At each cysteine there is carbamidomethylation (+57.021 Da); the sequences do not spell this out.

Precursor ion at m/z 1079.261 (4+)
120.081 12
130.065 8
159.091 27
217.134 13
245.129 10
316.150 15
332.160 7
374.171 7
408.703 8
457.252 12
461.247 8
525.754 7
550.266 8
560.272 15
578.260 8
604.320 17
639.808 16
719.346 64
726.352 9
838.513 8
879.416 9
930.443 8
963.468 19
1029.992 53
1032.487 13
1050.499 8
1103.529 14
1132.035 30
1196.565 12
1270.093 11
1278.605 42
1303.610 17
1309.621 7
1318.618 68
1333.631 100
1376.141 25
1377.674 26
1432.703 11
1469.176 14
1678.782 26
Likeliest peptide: RSNVFDPFSLDVWDPFEGFPFSTGHVPSSGGESSAIANTR
How sure: 90%
Chemical formula: C194H277N51O62
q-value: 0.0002
From protein: SHSP domain-containing protein (LOC100500475, C6T1V2)
Stretches of unproven order: R1-V4, L10-D11, P20-H25, P27-I36, A37-R40
Assigned peaks: 120.08: imm(F) | 159.09: imm(W) | 217.13: int(PF-CO) | 245.13: int(PF) | 316.15: int(SLD) | 332.16: int(PFS) | 374.17: int(PFE) | 408.70: b7²⁺ | 457.25: b4 | 461.25: y4 | 525.75: b9²⁺ | 560.27: int(PFSLD) | 578.26: int(PFEGF) | 604.32: b5 | 639.81: b11²⁺ | 719.35: b6 | 879.42: y26³⁺ | 963.47: b8 | 1029.99: y21²⁺ | 1032.49: b9-H2O | 1050.50: b9 | 1103.53: y22²⁺ | 1132.04: y23²⁺ | 1196.57: y24²⁺ | 1270.09: y25²⁺ | 1278.61: b11 | 1309.62: y26-H2O²⁺ | 1318.62: y26²⁺ | 1333.63: y14 | 1376.14: y27²⁺ | 1377.67: b12 | 1432.70: y15 | 1469.18: y28²⁺ | 1678.78: b14

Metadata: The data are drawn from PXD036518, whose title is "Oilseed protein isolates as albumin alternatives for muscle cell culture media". The sample: organism: Glycine max; material: soybean protein isolate; extract: alkaline extraction, acid precipitation, soluble at pH 7.2, ultrafiltration 3 kDa. The peptides come from proteins digested with trypsin. Peptides were fragmented with HCD and the spectra were recorded on Orbitrap Exploris 480.